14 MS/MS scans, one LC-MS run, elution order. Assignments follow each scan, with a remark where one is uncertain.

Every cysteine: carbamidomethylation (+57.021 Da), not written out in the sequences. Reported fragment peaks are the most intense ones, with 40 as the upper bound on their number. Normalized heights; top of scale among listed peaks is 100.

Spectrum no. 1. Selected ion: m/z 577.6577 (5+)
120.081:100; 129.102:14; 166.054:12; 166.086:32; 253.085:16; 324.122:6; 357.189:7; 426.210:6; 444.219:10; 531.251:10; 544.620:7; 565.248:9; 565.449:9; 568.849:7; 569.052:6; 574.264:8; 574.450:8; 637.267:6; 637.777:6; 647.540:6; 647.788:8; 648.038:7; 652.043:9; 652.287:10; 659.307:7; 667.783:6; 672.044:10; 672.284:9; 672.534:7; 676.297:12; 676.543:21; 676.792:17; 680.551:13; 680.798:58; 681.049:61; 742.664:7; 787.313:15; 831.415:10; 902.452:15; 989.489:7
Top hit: RAESSQTCHSEQGDKKMEEKNSGNF
Confidence: probable, 90%
Alternatives: -
Matched intensity: 34% | Bond coverage: 7 of 24 | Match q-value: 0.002
Ion assignments:
166.086 → y1
742.664 → y19^3+
357.189 → b3
444.219 → b4
531.251 → b5
659.307 → b6
637.267 → b11^2+
787.313 → b14^2+
426.210 → b4-18
120.081 → F immonium

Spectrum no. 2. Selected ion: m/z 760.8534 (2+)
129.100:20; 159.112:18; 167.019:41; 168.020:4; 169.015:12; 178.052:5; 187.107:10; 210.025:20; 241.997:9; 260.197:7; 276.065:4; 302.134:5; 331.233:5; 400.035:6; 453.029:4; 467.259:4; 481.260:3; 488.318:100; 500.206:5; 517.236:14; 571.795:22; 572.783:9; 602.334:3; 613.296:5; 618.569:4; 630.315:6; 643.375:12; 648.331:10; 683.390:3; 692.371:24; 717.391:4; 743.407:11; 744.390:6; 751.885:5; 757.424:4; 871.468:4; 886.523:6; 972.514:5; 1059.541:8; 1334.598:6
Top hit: SVDCSTNNPSQAKL
Confidence: confident, 99%
Alternatives: -
Matched intensity: 19% | Bond coverage: 9 of 13 | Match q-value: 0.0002
Ion assignments:
260.197 → y2
331.233 → y3
643.375 → y6
757.424 → y7
871.468 → y8
972.514 → y9
1059.541 → y10
1334.598 → y12
187.107 → b2
302.134 → b3
159.112 → a2

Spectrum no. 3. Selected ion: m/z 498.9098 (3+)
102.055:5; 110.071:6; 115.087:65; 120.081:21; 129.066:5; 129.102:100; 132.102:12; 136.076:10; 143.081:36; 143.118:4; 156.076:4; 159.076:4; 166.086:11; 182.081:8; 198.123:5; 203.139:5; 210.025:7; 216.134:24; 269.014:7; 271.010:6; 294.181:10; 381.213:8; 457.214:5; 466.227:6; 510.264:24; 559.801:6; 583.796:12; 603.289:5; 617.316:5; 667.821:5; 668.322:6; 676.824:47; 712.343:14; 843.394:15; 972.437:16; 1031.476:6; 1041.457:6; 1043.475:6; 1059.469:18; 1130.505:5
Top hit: AAGENRLGTDESKF
Confidence: confident, 99%
Alternatives: -
Matched intensity: 50% | Bond coverage: 6 of 13 | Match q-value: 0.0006
Ion assignments:
166.086 → y1
294.181 → y2
381.213 → y3
583.796 → y10^2+
676.824 → y12^2+
712.343 → y13^2+
143.081 → b2
667.821 → y12-18^2+
115.087 → a2
129.066 → int(AG)
159.076 → int(GT)
198.123 → int(SK-18)
216.134 → int(SK)
457.214 → int(GENR)
102.055 → E immonium
120.081 → F immonium
668.322 → y12-18^2+ isotope

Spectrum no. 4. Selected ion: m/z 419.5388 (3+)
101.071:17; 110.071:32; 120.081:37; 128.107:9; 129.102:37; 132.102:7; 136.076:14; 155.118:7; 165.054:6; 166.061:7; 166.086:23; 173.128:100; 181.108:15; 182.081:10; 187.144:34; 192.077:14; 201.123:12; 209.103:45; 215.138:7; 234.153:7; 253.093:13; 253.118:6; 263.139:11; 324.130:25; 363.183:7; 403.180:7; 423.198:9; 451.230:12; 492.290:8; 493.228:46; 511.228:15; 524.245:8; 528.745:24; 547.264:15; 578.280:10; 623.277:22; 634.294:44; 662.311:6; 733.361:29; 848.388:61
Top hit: TVAHDVSARDW
Confidence: confident, 99%
Alternatives: -
Matched intensity: 60% | Bond coverage: 7 of 10 | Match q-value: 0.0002
Ion assignments:
547.264 → y4
634.294 → y5
733.361 → y6
848.388 → y7
493.228 → y8^2+
528.745 → y9^2+
578.280 → y10^2+
201.123 → b2
524.245 → b5
173.128 → a2
181.108 → int(AH-28)
209.103 → int(AH)
253.093 → int(HD)
324.130 → int(AHD)
423.198 → int(VAHD)
110.071 → H immonium

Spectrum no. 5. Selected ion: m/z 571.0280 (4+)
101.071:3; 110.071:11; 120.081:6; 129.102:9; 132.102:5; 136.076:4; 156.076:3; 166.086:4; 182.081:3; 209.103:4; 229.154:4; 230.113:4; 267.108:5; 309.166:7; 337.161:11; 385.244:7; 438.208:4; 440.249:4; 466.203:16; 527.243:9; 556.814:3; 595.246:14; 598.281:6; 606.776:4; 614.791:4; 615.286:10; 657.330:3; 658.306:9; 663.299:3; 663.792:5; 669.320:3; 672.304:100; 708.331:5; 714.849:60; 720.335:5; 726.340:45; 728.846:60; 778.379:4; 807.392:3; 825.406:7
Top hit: DNARQSAERNSNLVGAAHEEL
Confidence: probable, 90%
Alternatives: -
Matched intensity: 65% | Bond coverage: 8 of 20 | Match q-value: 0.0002
Ion assignments:
132.102 → y1
527.243 → y4
598.281 → y5
669.320 → y6
726.340 → y7
825.406 → y8
672.304 → b6
615.286 → b11^2+
728.846 → b13^2+
778.379 → b14^2+
708.331 → y7-18
807.392 → y8-18
606.776 → b11-17^2+
663.299 → b12-18^2+
663.792 → b12-17^2+
720.335 → b13-17^2+
209.103 → int(AH)
267.108 → int(HE)
337.161 → int(GAAH)
101.071 → Q immonium
110.071 → H immonium

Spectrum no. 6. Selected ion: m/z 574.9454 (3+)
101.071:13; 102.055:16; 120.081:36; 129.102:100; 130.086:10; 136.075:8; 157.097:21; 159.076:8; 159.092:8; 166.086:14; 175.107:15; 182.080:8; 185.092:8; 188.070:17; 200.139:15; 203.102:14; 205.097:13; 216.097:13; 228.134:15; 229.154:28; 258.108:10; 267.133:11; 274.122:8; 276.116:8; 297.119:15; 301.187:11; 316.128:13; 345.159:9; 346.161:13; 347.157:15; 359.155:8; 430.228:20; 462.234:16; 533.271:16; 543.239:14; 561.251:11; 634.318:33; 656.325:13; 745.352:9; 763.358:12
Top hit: TTQETITNAETAKEW
Confidence: confident, 99%
Alternatives: -
Matched intensity: 41% | Bond coverage: 7 of 14 | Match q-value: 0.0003
Ion assignments:
205.097 → y1
462.234 → y3
533.271 → y4
634.318 → y5
763.358 → y6
203.102 → b2
561.251 → b5
316.128 → y2-18
745.352 → y6-18
185.092 → b2-18
543.239 → b5-18
656.325 → b6-18
175.107 → a2
301.187 → int(TAK)
359.155 → int(TQE)
430.228 → int(TITN)
101.071 → Q immonium
102.055 → E immonium
159.092 → W immonium

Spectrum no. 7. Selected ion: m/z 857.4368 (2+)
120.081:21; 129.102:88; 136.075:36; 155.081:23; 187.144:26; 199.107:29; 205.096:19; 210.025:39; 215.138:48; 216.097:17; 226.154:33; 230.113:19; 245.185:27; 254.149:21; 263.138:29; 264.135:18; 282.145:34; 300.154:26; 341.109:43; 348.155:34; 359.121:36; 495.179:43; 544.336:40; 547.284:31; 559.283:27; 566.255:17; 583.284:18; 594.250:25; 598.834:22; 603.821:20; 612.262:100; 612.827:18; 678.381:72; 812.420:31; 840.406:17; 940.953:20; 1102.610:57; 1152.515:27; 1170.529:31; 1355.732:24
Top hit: EGGDPGVSNQKTPTTIL
Confidence: probable, 90%
Alternatives: -
Matched intensity: 57% | Bond coverage: 4 of 16 | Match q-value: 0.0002
Ion assignments:
245.185 → y2
544.336 → y5
1102.610 → y10
678.381 → y13^2+
359.121 → b4
612.262 → b7
1170.529 → b12
341.109 → b4-18
495.179 → b6-18
594.250 → b7-18
1152.515 → b12-18
216.097 → a3
155.081 → int(PG)
187.144 → int(TI-28)
199.107 → int(TP)
215.138 → int(TI)
254.149 → int(PGV)
282.145 → int(TPT-18)
300.154 → int(TPT)
583.284 → int(PGVSNQ)

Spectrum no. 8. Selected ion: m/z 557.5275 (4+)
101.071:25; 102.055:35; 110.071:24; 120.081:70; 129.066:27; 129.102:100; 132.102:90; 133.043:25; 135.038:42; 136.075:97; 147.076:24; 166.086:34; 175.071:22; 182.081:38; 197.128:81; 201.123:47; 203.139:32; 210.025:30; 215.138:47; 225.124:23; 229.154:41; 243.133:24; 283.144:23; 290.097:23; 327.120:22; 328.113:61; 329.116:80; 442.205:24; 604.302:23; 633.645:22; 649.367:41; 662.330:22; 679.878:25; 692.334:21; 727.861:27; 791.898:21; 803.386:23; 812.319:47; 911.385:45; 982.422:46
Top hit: ELSSDLQDKQVEM(+15.99)LERKY
Confidence: probable, 90%
Alternatives: -
Matched intensity: 27% | Bond coverage: 5 of 17 | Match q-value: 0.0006
Ion assignments:
182.081 → y1
727.861 → y11^2+
791.898 → y12^2+
604.302 → y14^3+
662.330 → y16^3+
243.133 → b2
147.076 → y2-17^2+
225.124 → b2-18
102.055 → a1
215.138 → a2
290.097 → int(SSD)
101.071 → Q immonium
136.075 → Y immonium

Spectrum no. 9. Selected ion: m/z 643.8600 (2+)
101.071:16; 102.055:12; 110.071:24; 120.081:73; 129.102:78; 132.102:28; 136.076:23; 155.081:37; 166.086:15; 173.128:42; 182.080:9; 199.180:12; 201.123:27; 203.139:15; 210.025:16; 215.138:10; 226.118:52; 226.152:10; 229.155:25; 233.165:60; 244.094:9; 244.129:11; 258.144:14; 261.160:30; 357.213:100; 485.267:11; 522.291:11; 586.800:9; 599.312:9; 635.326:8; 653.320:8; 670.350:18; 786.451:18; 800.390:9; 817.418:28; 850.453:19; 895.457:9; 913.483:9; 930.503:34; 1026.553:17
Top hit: IFANKQDLPGAL
Confidence: probable, 90%
Alternatives: -
Matched intensity: 55% | Bond coverage: 5 of 11 | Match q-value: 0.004
Ion assignments:
132.102 → y1
203.139 → y2
357.213 → y4
1026.553 → y10
261.160 → b2
817.418 → b7
930.503 → b8
800.390 → b7-17
913.483 → b8-17
233.165 → a2
155.081 → int(PG)
226.118 → int(PGA)
244.094 → int(QD)
485.267 → int(KQDL)
101.071 → Q immonium
120.081 → F immonium

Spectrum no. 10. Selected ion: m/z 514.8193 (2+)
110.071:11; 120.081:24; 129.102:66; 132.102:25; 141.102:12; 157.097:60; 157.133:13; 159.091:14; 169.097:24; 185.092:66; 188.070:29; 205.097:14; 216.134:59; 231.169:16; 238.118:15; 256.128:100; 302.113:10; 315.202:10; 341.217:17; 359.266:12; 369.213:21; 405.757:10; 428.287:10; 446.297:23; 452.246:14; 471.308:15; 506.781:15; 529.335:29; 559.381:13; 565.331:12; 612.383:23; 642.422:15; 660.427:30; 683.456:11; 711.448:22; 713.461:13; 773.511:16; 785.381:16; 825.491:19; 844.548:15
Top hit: SPALTISKVL
Confidence: confident, 99%
Alternatives: -
Matched intensity: 64% | Bond coverage: 9 of 9 | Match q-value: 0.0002
Ion assignments:
132.102 → y1
231.169 → y2
359.266 → y3
446.297 → y4
559.381 → y5
660.427 → y6
773.511 → y7
844.548 → y8
471.308 → y9^2+
185.092 → b2
256.128 → b3
369.213 → b4
428.287 → y4-18
642.422 → y6-18
238.118 → b3-18
452.246 → b5-18
565.331 → b6-18
157.097 → a2
341.217 → a4
141.102 → int(PA-28)
169.097 → int(PA)
216.134 → int(SK)
315.202 → int(SKV)

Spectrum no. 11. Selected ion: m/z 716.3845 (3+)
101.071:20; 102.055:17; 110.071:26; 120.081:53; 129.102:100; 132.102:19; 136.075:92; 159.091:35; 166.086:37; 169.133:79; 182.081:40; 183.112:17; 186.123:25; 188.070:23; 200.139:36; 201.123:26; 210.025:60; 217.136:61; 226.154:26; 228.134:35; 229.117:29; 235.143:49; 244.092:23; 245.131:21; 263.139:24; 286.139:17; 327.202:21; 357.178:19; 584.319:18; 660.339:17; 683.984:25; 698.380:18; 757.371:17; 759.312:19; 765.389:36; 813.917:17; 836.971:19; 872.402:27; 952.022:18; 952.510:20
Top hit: LMTEALVNNPKIEVIDGKY
Confidence: possible, 45%
Alternatives: -
Ion assignments:
182.081 → y1
836.971 → y15^2+
952.022 → y17^2+
245.131 → b2
217.136 → a2
102.055 → E immonium
136.075 → Y immonium

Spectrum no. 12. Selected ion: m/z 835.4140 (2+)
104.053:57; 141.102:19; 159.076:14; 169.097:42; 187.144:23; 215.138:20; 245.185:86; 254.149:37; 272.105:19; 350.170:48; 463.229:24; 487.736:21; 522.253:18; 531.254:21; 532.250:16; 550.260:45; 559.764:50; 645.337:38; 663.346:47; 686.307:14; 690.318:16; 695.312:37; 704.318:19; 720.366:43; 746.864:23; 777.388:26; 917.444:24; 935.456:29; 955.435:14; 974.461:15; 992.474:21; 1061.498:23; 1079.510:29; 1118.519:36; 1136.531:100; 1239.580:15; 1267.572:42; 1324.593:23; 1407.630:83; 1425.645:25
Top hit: (-17.03)-QLTHSLGGGTGSGMGTLL
Confidence: confident, 99%
Alternatives: -
Matched intensity: 78% | Bond coverage: 12 of 17 | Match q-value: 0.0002
Ion assignments:
245.185 → y2
463.229 → b4
550.260 → b5
663.346 → b6
720.366 → b7
777.388 → b8
935.456 → b10
992.474 → b11
1079.510 → b12
1136.531 → b13
1267.572 → b14
1324.593 → b15
1425.645 → b16
532.250 → b5-18
645.337 → b6-18
917.444 → b10-18
974.461 → b11-18
487.736 → b11-18^2+
1061.498 → b12-18
531.254 → b12-18^2+
1118.519 → b13-18
559.764 → b13-18^2+
1407.630 → b16-18
704.318 → b16-18^2+
1239.580 → a14
159.076 → int(GT)
187.144 → int(LT-28)
215.138 → int(LT)
104.053 → M immonium

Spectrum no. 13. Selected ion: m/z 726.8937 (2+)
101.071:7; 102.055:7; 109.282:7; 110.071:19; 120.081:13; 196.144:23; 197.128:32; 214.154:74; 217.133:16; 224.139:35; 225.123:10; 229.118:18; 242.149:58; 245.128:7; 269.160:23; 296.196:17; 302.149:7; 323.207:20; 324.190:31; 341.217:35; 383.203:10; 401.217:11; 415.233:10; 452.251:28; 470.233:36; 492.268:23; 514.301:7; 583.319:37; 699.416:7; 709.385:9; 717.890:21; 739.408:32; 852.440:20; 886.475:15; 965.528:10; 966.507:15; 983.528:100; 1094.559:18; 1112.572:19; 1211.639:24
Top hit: QLVEPFGVISNHL
Confidence: confident, 99%
Alternatives: -
Matched intensity: 85% | Bond coverage: 9 of 12 | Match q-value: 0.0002
Ion assignments:
269.160 → y2
383.203 → y3
470.233 → y4
583.319 → y5
739.408 → y7
886.475 → y8
983.528 → y9
492.268 → y9^2+
1112.572 → y10
1211.639 → y11
242.149 → b2
341.217 → b3
966.507 → y9-17
1094.559 → y10-18
224.139 → b2-18
225.123 → b2-17
323.207 → b3-18
324.190 → b3-17
452.251 → b4-18
101.071 → a1
214.154 → a2
717.890 → precursor-18^2+
217.133 → int(PF-28)
229.118 → int(VE)
245.128 → int(PF)
302.149 → int(PFG)
401.217 → int(PFGV)
514.301 → int(PFGVI)
102.055 → E immonium
110.071 → H immonium
120.081 → F immonium

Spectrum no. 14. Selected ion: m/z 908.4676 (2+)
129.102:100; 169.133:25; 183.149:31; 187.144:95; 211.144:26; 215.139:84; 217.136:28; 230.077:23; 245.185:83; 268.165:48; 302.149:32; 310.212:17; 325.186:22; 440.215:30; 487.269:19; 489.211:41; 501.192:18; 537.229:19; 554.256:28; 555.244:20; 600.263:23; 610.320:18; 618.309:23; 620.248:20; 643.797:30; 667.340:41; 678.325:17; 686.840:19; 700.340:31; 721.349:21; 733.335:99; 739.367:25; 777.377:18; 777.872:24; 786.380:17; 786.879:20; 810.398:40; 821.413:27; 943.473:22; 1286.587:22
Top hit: LMKNMDPLNDNIATLL
Confidence: probable, 90%
Alternatives: -
Matched intensity: 45% | Bond coverage: 7 of 15 | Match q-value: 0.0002
Ion assignments:
245.185 → y2
487.269 → b4
618.309 → b5
733.335 → b6
943.473 → b8
1286.587 → b11
643.797 → b11^2+
700.340 → b12^2+
786.380 → b14^2+
777.377 → b14-18^2+
777.872 → b14-17^2+
217.136 → a2
325.186 → int(PLN)
440.215 → int(DPLN)
489.211 → int(KNMD)
554.256 → int(PLNDN)
667.340 → int(PLNDNI)
786.879 → b14^2+ isotope

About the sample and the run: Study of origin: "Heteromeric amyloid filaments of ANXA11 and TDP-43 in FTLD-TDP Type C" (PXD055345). Species sampled: Homo sapiens. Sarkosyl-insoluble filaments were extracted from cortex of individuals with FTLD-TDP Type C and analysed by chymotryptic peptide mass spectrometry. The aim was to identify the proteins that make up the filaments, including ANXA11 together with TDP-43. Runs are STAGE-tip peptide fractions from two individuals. Sample conditions: material: prefrontal cortex, sarkosyl-insoluble filament extract; clinical group: FTLD-TDP type C; extract: sarkosyl-insoluble, chymotrypsin digest; fraction: 1. Cleavage enzyme: chymotrypsin. Data were collected with HCD fragmentation on Q Exactive Plus.